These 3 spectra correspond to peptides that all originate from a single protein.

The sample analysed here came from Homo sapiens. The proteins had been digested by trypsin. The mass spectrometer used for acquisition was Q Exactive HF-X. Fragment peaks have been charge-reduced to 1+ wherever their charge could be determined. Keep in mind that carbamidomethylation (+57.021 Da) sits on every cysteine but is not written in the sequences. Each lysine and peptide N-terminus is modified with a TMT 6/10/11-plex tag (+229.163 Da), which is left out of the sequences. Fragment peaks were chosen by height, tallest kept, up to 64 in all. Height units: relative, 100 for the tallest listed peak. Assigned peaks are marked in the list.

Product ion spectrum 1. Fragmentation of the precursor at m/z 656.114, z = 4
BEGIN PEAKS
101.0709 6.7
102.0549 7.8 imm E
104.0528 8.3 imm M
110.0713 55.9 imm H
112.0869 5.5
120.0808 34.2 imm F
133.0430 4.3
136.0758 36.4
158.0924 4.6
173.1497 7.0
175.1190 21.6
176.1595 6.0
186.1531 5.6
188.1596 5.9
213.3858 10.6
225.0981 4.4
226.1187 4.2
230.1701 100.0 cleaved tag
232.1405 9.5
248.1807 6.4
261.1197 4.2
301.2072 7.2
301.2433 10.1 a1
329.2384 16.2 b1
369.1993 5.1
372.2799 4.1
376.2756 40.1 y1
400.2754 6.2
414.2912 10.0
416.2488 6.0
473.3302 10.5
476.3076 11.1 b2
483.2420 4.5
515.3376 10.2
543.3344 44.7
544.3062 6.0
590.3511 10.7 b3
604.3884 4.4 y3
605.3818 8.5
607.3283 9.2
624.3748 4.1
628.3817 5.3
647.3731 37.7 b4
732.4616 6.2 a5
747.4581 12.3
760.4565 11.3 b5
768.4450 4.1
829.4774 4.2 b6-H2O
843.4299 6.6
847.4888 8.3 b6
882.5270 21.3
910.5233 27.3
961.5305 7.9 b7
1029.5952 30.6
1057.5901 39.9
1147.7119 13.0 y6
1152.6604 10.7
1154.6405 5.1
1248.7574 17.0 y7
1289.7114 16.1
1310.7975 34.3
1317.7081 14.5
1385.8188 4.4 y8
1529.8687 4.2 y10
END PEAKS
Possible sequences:
  VFNGLSNMGSHTGKELDK [0.99]

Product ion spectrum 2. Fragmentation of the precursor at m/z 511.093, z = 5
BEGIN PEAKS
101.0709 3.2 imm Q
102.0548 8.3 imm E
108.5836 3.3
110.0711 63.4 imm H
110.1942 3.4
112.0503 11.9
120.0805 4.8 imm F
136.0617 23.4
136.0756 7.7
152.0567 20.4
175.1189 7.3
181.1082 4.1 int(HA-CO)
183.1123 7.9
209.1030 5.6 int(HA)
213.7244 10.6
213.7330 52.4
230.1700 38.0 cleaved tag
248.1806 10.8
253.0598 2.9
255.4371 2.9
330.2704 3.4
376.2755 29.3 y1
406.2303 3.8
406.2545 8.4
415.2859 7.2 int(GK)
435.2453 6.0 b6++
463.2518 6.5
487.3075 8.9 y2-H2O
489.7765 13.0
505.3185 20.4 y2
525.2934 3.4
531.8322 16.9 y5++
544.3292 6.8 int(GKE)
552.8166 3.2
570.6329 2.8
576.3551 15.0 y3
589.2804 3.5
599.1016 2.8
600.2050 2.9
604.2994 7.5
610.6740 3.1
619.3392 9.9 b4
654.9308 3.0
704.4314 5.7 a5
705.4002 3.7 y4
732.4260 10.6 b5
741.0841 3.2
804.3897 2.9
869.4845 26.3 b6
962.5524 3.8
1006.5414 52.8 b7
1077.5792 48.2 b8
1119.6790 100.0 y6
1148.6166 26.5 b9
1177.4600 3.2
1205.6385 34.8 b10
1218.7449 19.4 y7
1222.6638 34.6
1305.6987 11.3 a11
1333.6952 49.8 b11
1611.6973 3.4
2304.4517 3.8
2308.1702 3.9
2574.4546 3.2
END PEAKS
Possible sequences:
  FGQGIHHAAGQVGKEAEK [0.99]

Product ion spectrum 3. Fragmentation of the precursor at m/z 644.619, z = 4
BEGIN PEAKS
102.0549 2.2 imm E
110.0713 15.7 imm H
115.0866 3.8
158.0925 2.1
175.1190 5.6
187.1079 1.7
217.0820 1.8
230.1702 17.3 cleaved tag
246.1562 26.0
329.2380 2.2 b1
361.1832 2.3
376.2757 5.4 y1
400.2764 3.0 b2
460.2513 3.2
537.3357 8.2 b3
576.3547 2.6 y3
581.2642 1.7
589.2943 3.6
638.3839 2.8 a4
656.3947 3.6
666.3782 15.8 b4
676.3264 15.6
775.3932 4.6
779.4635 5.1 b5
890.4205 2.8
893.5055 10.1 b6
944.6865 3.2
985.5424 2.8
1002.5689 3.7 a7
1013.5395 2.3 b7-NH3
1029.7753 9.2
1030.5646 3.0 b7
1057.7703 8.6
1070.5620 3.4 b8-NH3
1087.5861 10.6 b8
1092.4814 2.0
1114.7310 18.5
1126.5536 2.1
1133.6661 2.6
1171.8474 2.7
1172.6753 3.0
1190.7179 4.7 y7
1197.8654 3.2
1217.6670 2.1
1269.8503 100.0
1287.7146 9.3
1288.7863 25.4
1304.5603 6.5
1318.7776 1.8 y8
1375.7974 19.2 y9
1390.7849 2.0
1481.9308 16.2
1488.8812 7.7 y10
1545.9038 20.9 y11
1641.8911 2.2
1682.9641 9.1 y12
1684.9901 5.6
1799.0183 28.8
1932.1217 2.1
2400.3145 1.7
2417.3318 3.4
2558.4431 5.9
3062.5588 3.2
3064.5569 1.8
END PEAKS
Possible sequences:
  VAHEINHGIGQAGKEAEK [0.99]

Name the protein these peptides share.
Suprabasin (SBSN, Q6UWP8).

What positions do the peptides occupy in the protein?
VFNGLSNMGSHTGKELDK (68-85), VAHEINHGIGQAGKEAEK (97-114), FGQGIHHAAGQVGKEAEK (224-241).

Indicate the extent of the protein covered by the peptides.
Coverage 9% (54/590 residues).